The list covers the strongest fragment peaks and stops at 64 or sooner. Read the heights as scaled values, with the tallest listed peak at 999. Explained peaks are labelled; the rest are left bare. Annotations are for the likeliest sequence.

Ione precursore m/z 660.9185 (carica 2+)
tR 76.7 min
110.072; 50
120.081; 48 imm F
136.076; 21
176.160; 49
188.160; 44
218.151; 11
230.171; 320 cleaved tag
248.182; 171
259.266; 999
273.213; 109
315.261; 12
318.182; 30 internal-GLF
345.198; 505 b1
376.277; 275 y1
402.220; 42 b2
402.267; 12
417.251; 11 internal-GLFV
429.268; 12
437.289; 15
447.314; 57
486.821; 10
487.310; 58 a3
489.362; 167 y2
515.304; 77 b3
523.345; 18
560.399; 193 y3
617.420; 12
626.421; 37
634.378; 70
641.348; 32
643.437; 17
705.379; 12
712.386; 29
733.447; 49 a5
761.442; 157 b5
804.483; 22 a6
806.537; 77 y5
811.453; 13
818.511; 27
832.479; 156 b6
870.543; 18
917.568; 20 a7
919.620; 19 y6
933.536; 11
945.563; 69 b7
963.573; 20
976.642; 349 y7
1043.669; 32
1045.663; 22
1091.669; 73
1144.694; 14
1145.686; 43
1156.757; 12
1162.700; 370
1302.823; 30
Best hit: (tmt)-N(deam)GLFVALK(tmt)
Confidence: secure, 99%
Calculated mass: 1319.8219 Da | Intensity explained: 52% | Organism: Bacillus subtilis

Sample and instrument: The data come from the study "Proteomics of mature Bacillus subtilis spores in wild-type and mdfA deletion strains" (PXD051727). The sample comes from Bacillus subtilis PY79. Recorded for this sample: strain: PY79; material: mature spores; extract: high pH reversed-phase peptide fraction; fraction: 6. The protease here was trypsin. Analysis was carried out on Orbitrap Fusion.